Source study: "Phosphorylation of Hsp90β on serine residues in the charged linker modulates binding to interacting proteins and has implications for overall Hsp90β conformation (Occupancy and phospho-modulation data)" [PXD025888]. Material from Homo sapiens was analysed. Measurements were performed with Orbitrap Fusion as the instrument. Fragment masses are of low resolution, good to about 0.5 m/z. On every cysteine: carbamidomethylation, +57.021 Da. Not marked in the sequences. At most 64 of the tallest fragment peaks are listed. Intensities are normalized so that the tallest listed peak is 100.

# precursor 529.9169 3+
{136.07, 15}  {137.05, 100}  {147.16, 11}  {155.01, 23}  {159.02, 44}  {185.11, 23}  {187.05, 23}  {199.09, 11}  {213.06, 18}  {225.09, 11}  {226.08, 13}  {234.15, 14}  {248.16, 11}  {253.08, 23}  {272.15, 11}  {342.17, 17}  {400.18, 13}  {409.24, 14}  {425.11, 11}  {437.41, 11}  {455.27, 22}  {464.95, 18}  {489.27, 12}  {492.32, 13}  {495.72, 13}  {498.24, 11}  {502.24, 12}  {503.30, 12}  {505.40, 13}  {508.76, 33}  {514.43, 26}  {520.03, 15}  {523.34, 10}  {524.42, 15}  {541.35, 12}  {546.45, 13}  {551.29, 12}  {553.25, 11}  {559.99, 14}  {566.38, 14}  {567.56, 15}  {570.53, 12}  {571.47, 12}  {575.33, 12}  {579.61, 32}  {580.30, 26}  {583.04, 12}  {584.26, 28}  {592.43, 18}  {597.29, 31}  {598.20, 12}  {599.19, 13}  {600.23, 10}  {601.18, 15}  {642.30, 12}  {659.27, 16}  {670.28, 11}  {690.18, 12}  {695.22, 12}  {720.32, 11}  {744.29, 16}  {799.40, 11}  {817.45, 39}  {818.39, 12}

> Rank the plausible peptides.
DAENPDEPK(+8.01)EGVNR(+10.01)
Confidence: firm
Close rivals: n/a

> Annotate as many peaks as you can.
{"159.02": "a2", "185.11": "y1", "187.05": "b2", "409.24": "y7++", "455.27": "y4", "579.61": "y10++", "584.26": "y5", "642.30": "b6", "720.32": "y6", "817.45": "y7", "818.39": "y7 isotope"}